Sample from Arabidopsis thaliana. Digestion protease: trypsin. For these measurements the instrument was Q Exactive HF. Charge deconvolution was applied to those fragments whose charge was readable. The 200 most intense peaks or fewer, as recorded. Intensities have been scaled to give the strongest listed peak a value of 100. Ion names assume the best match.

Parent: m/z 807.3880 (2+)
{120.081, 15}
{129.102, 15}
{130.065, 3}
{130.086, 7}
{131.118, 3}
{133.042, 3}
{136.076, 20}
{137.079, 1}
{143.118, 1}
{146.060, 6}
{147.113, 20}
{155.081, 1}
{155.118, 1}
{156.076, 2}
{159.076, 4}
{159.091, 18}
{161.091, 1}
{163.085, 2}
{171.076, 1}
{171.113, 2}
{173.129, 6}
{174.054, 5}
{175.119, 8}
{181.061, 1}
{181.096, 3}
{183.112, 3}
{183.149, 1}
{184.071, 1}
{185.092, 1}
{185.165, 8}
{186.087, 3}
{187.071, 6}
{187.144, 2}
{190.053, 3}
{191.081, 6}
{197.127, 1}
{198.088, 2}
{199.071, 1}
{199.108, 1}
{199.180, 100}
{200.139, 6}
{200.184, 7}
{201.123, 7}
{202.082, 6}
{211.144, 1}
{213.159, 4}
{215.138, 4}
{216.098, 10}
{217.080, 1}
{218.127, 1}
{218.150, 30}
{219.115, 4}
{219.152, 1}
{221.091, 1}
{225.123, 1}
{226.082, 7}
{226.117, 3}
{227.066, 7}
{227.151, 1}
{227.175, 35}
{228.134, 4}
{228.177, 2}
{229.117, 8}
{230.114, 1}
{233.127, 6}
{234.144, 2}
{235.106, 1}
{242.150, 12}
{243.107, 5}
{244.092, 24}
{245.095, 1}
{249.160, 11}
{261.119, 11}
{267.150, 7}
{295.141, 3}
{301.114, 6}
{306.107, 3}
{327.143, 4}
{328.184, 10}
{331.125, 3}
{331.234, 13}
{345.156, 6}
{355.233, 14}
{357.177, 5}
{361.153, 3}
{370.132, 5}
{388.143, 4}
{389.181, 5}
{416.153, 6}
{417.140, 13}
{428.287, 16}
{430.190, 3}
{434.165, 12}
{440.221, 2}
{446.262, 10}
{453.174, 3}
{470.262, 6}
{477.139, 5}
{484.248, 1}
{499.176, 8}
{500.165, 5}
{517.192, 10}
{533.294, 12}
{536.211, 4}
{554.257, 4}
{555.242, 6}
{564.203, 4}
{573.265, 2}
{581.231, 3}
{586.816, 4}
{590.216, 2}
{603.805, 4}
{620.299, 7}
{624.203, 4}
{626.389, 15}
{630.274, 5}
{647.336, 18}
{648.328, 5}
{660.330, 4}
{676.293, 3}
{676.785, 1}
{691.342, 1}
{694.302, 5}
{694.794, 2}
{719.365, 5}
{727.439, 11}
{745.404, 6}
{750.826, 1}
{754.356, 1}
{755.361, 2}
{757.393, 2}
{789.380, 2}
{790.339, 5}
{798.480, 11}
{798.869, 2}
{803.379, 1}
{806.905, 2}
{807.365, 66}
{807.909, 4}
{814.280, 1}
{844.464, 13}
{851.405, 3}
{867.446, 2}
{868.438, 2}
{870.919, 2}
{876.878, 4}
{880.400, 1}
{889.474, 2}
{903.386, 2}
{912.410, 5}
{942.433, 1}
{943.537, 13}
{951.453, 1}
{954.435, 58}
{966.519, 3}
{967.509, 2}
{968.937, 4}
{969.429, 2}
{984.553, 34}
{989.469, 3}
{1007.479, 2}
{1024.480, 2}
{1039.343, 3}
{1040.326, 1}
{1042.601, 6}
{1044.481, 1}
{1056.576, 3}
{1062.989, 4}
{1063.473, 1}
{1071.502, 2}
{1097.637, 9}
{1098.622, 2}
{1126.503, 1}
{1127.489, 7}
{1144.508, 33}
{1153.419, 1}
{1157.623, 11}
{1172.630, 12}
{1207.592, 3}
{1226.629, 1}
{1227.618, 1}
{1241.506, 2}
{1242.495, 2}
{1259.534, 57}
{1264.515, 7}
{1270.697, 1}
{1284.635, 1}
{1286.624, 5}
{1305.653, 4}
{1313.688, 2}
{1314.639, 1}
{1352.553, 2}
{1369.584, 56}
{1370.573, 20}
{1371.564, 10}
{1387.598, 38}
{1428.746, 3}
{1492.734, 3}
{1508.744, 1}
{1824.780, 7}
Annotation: 147.113 y1; 218.150 y2; 331.234 y3; 446.262 y4; 533.294 y5; 647.336 y6; 954.435 y8; 1144.508 y9; 1259.534 y10; 630.274 y10^2+; 1387.598 y11; 694.302 y11^2+; 227.175 b2; 355.233 b3; 470.262 b4; 660.330 b5; 129.102 y1-18; 130.086 y1-17; 200.139 y2-18; 201.123 y2-17; 790.339 y7-17; 1126.503 y9-18; 1127.489 y9-17; 1369.584 y11-18; 1063.473 b8-18; 199.180 a2; 798.869 parent-17^2+; 184.071 NS-18 internal; 202.082 NS internal; 216.098 QD-28 internal; 229.117 DI internal; 242.150 IQ internal; 244.092 QD internal; 306.107 DW[Trp->Kynurenin] internal; 357.177 IQD internal; 430.190 NSDI internal; 434.165 QDW[Trp->Kynurenin] internal; 453.174 DW[Trp->Kynurenin]F internal; 477.139 C[Carbamidomethyl]NSD internal; 120.081 immonium F; 133.042 immonium C(cam); 159.091 immonium W; 200.184 a2 iso1; 219.152 y2 iso1; 228.177 b2 iso1; 245.095 QD internal iso1
Rank 1: LIQDW[Trp->Kynurenin]FC[Carbamidomethyl]NSDIAK (confidence 90%)
Molecular formula: C71H108N18O23S | Theoretical neutral mass: 1612.7555 Da | Share of listed intensity explained: 50% | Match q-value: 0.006